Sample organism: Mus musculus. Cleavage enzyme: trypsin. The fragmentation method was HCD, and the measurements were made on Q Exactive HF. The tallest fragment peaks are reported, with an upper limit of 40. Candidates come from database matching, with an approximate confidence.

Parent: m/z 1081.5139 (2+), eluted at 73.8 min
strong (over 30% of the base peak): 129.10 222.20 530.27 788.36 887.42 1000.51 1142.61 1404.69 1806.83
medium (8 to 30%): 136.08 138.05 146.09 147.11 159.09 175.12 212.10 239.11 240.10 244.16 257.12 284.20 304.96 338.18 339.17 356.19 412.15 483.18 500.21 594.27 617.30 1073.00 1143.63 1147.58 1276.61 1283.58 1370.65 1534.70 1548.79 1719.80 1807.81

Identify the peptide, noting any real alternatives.
1. QQVSWEQEFLVGNSPGGSGR: 0.99

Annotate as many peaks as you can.
imm W (159.09), y1 (175.12), internal PGG (212.10), b2-H2O (239.11), b2-NH3 (240.10), b2 (257.12), b3-H2O (338.18), b3-NH3 (339.17), b3 (356.19), y6 (530.27), y7 (617.30), y9 (788.36), y10 (887.42), y11 (1000.51), precursor-NH3++ (1073.00), y12 (1147.58), y13 (1276.61), y14 (1404.69), y16 (1719.80), y17 (1806.83)

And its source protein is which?
Spindlin interactor and repressor of chromatin-binding protein (Spindoc, Q05AH6), residues 70 to 89.